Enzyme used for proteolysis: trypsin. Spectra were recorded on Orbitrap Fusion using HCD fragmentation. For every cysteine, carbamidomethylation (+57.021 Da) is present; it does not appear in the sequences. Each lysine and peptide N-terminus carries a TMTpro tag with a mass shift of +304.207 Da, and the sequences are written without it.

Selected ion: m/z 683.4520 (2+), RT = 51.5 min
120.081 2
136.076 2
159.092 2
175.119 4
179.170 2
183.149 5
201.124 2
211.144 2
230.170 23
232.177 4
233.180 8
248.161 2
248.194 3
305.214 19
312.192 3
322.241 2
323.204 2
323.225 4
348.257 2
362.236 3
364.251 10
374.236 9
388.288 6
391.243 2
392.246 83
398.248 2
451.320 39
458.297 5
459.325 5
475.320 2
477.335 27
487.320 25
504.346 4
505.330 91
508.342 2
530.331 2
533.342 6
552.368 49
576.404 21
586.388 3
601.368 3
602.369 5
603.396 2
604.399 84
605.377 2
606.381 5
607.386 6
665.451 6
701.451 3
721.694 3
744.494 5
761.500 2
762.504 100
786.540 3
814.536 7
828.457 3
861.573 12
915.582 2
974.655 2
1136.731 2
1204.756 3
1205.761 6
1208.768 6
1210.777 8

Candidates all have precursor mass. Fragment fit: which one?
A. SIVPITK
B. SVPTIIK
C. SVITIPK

Option A: SIVPITK. The b and y ion matches total 12 for A, 4 for B and 6 for C.

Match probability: 0.95
Fragment matches:
762.504: y4
505.330: b2
604.399: b3
392.246: b1
552.368: y2
451.320: y1
477.335: a2
487.320: b2-H2O
576.404: a3
305.214: tag ion
861.573: y5
364.251: a1
814.536: b5
665.451: y3
183.149: internal-PI-CO
744.494: y4-H2O
312.192: internal-PIT
586.388: b3-H2O
701.451: b4
786.540: a5
915.582: b6
974.655: y6
211.144: internal-PI